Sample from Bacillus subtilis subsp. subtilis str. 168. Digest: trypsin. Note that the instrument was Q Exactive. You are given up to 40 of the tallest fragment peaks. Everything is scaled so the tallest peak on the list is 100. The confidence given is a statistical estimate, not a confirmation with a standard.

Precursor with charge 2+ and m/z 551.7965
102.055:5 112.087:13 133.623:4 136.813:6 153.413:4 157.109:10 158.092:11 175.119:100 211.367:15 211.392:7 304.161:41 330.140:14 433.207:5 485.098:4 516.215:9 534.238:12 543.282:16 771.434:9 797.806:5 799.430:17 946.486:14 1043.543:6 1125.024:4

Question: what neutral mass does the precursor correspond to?
From (m/z − 1.00728) × 2 we get 1101.578 Da.

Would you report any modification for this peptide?
None to report.

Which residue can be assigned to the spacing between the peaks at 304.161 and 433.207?
The gap comes to 129.046. The residue that fits is glutamate (E), residue mass 129.043.

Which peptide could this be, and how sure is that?
RGLITEEER
Probability correct: 99%
Alternatives: none

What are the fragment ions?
[(102.055, "imm. E"), (112.087, "imm. R-NH3"), (157.109, "y1-H2O"), (158.092, "y1-NH3"), (175.119, "y1"), (304.161, "y2"), (433.207, "y3"), (543.282, "prec-NH3^2"), (771.434, "a7"), (799.430, "b7"), (946.486, "y8")]